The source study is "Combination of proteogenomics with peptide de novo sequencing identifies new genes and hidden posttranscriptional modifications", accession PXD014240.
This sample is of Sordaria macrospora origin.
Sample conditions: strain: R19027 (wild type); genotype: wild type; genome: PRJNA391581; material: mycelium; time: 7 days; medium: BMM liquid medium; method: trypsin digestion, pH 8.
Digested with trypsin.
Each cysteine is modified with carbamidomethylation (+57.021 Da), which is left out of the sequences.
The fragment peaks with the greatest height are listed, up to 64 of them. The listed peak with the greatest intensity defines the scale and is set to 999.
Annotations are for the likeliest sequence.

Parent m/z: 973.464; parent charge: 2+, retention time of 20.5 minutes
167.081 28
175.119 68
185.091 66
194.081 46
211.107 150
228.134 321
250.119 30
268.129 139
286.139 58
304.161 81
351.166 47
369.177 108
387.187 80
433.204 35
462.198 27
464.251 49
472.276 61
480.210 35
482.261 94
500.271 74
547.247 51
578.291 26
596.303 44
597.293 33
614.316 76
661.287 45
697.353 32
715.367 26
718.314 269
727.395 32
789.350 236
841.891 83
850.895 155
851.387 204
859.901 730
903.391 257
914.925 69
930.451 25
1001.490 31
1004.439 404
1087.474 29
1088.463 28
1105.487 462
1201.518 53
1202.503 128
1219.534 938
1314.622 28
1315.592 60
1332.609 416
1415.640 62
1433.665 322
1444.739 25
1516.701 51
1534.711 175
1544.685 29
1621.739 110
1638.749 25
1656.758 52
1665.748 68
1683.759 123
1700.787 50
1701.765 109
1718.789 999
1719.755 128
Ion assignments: y1 (175.119); y2 (304.161); y3 (433.204); y4 (547.247); y5 (661.287); y6 (718.314); y7 (789.350); y8 (903.391); y9 (1004.439); y10 (1105.487); y11 (1219.534); y12 (1332.609); y13 (1433.665); y14 (1534.711); y15 (1621.739); y16 (1718.789); y16^2+ (859.901); b2 (228.134); b6 (614.316); b7 (727.395); y10-18 (1087.474); y10-17 (1088.463); y11-18 (1201.518); y11-17 (1202.503); y12-17 (1315.592); y13-18 (1415.640); y14-18 (1516.701); y16-18 (1700.787); y16-17 (1701.765); y16-18^2+ (850.895); y16-17^2+ (851.387); y17-18^2+ (914.925); b2-17 (211.107); b6-18 (596.303); b6-17 (597.293); internal PS-18 (167.081); internal PS (185.091); internal PST-18 (268.129); internal PST (286.139); internal PSTT (387.187); internal PSTTL (500.271)
Candidate sequences:
  VQPSTTLNTTNAGNNEER: 0.99
Modifications: none; Calculated mass: 1944.9137 Da; Cleavages seen: 16 of 17; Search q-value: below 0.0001; Protein match: GAT domain-containing protein (SMACR_05377, A0A8S8ZJ66); Taxon: Sordaria macrospora